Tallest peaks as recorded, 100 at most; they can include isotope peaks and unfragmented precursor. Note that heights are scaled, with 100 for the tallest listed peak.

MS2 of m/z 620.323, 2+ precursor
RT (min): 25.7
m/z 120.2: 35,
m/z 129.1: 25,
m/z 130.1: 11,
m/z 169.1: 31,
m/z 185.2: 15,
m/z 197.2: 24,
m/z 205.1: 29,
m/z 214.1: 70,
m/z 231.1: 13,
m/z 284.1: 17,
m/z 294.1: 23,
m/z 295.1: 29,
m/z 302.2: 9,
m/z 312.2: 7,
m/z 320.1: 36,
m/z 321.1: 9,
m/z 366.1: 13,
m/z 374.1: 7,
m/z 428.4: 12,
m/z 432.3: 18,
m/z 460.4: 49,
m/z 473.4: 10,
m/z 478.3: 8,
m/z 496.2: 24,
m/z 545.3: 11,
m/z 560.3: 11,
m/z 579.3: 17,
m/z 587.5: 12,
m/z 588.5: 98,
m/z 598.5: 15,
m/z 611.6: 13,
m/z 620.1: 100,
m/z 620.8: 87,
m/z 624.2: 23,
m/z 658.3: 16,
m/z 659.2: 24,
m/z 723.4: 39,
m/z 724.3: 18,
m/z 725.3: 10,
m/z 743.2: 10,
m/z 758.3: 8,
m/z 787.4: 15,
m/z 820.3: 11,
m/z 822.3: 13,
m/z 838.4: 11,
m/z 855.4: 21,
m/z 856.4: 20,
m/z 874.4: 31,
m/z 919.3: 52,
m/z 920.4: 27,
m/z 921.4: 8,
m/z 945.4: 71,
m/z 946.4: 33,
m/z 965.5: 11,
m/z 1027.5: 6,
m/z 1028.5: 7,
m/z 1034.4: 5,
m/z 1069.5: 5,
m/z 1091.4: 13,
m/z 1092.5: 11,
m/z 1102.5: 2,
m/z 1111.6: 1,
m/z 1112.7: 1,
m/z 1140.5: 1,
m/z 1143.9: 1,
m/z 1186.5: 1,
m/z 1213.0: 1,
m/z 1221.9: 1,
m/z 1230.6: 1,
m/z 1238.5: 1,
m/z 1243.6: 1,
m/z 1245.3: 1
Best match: FM[+15.9949]ASEIIREK (0.99)
PTMs: oxidation on M2
Elemental formula: C54H90N14O17S
Monoisotopic mass: 1238.6329 Da
Backbone bonds with an ion: 6 of 9
Interpreted peaks: 129.1 y1-H2O | 295.1 b2 | 366.1 b3 | 432.3 y3 | 473.4 y8++ | 545.3 y4 | 658.3 y5 | 787.4 y6 | 874.4 y7 | 945.4 y8 | 946.4 y8 isotope

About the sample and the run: Digestion of the proteins employed trypsin. The spectra come from Orbitrap Fusion, and fragmentation was by HCD. Fragment tolerance: 0.5 m/z.